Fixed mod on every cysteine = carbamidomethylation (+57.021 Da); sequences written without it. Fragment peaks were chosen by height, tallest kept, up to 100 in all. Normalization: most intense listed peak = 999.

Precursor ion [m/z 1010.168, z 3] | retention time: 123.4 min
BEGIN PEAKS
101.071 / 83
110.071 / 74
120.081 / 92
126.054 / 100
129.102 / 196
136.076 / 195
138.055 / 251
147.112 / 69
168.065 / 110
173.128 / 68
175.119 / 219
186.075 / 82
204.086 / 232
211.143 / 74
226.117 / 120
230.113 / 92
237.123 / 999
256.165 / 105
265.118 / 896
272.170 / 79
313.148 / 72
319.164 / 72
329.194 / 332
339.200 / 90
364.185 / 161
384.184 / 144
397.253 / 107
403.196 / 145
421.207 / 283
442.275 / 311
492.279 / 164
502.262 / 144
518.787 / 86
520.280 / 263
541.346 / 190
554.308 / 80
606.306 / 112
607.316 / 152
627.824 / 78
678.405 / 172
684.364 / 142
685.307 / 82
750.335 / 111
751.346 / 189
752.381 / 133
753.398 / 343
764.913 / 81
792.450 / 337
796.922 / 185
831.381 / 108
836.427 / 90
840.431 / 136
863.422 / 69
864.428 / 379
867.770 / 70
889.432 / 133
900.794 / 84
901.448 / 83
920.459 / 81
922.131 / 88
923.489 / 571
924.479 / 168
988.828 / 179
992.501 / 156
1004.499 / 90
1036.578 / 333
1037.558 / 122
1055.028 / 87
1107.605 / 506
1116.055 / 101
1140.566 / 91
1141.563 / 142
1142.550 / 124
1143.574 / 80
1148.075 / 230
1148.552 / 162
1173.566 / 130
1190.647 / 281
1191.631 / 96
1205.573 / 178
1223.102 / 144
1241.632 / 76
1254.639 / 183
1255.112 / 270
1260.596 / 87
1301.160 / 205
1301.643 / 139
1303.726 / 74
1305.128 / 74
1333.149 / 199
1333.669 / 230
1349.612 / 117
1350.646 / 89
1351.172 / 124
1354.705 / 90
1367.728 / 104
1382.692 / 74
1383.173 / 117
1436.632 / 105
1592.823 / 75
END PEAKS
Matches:
- TYVGVVDGEKEGDSPQLM(+15.99)AIMNHVLGPR	99%
Modified residues: oxidation on M18; Monoisotopic mass: 3027.4794 Da; Explained intensity: 64%; Bond coverage: 21 of 27; Protein: Villin-1 (Vil1, Q62468)
Labelled peaks:
mz,ion
175.119,y1
272.170,y2
329.194,y3
442.275,y4
541.346,y5
678.405,y6
792.450,y7
923.489,y8
1036.578,y9
518.787,y9++
1107.605,y10
554.308,y10++
1254.639,y11
627.824,y11++
1367.728,y12
684.364,y12++
1592.823,y14
796.922,y14++
840.431,y15++
1055.028,y19++
1148.075,y21++
1205.573,y22++
1255.112,y23++
1333.149,y25++
1382.692,y26++
922.131,y26+++
265.118,b2
364.185,b3
421.207,b4
520.280,b5
1349.612,b13
1436.632,b14
831.381,b16++
1350.646,b25++
1190.647,y11-CH4SO
1303.726,y12-CH4SO
889.432,y16-NH3++
1116.055,y21-CH4SO++
1223.102,y23-CH4SO++
1301.160,y25-CH4SO++
403.196,b4-H2O
502.262,b5-H2O
237.123,a2
492.279,a5
988.828,p-CH4SO+++
1004.499,p-NH3+++
226.117,PQ internal
256.165,VGV internal
313.148,SPQ internal
339.200,PQL internal
101.071,Q immonium
110.071,H immonium
136.076,Y immonium

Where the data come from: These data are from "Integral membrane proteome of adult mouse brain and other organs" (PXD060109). The sample comes from Mus musculus. The sample: genotype: wild type; material: kidney; extract: integral membrane fraction (carbonate-extracted); time: adult. enzyme=trypsin.